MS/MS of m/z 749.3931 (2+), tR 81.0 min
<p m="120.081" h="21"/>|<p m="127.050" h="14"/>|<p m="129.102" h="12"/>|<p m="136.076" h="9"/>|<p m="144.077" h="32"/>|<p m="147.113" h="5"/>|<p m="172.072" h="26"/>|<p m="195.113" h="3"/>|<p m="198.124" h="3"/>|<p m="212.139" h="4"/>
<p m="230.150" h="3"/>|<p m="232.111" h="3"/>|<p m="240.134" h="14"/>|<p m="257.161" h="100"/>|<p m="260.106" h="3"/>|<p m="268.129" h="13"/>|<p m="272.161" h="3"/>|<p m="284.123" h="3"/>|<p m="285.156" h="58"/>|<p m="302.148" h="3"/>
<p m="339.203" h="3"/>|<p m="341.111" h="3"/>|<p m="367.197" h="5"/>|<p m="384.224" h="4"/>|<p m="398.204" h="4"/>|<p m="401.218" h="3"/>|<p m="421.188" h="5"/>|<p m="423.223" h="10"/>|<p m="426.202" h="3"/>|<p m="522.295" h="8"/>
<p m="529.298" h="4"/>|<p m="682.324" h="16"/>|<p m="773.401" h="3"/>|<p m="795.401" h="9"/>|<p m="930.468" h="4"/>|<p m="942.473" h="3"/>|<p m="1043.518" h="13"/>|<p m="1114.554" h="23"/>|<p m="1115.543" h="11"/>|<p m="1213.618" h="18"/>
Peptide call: [Carbamidomethyl]-NLVATFIC[Carbamidomethyl]VFEK
Certainty: tentative, 60%
Other possibilities: something unlisted - tentative, 40%
Annotation: 147.113 [y1]; 423.223 [y3]; 522.295 [y4]; 682.324 [y5]; 795.401 [y6]; 398.204 [y6^2]; 942.473 [y7]; 1043.518 [y8]; 1114.554 [y9]; 1213.618 [y10]; 172.072 [b1]; 285.156 [b2]; 384.224 [b3]; 129.102 [y1-H2O]; 268.129 [b2-NH3]; 367.197 [b3-NH3]; 144.077 [a1]; 257.161 [a2]; 232.111 [internal-C[Carbamidomethyl]V-CO]; 260.106 [internal-C[Carbamidomethyl]V]; 272.161 [internal-VAT]; 421.188 [internal-FIC[Carbamidomethyl]]; 120.081 [Imm-F]

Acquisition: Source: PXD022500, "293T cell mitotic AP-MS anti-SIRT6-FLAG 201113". The analysed material came from Homo sapiens. Experimental condition: strain: HEK293T; material: cells; treatment: paclitaxel (mitotic arrest); time: mitosis; medium: DMEM with 10% fetal bovine serum; extract: anti-FLAG immunoprecipitation, in-gel digest. The sample was digested using trypsin. Fragment spectra were generated by HCD and measured on Q Exactive HF.